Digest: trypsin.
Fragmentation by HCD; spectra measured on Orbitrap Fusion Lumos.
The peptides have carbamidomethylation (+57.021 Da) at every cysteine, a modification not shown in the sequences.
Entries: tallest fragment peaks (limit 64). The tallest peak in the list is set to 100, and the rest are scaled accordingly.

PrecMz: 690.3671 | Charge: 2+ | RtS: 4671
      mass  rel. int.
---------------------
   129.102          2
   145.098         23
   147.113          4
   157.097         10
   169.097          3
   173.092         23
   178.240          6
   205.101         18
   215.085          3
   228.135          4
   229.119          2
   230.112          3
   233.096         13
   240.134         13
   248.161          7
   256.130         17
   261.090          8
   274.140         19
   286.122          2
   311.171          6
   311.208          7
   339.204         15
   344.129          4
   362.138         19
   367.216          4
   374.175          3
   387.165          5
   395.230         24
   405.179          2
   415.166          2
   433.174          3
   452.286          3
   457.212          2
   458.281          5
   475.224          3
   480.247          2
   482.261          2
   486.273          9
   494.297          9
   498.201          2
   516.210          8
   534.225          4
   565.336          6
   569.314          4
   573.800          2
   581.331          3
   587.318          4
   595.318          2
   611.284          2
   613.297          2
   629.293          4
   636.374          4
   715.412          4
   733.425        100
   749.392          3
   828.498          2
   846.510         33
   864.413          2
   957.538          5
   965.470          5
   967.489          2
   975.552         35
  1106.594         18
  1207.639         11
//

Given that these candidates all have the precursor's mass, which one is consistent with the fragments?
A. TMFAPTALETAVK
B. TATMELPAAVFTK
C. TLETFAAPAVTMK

The answer is B. Matched b and y ion counts: 2 for A, 16 for B and 1 for C.

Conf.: very strong
Annotated peaks: 147.113 = y1 | 248.161 = y2 | 395.230 = y3 | 494.297 = y4 | 565.336 = y5 | 636.374 = y6 | 733.425 = y7 | 367.216 = y7^2+ | 846.510 = y8 | 975.552 = y9 | 1106.594 = y10 | 1207.639 = y11 | 173.092 = b2 | 274.140 = b3 | 405.179 = b4 | 534.225 = b5 | 129.102 = y1-H2O | 715.412 = y7-H2O | 828.498 = y8-H2O | 957.538 = y9-H2O | 595.318 = y11-H2O^2+ | 256.130 = b3-H2O | 516.210 = b5-H2O | 629.293 = b6-H2O | 967.489 = b10-H2O | 145.098 = a2 | 169.097 = int PA | 205.101 = int TM-CO | 215.085 = int TM-H2O | 233.096 = int TM | 240.134 = int PAA | 261.090 = int ME | 339.204 = int PAAV | 344.129 = int TME-H2O | 362.138 = int TME | 374.175 = int MEL | 433.174 = int ATME | 475.224 = int TMEL | 486.273 = int PAAVF | 587.318 = int PAAVFT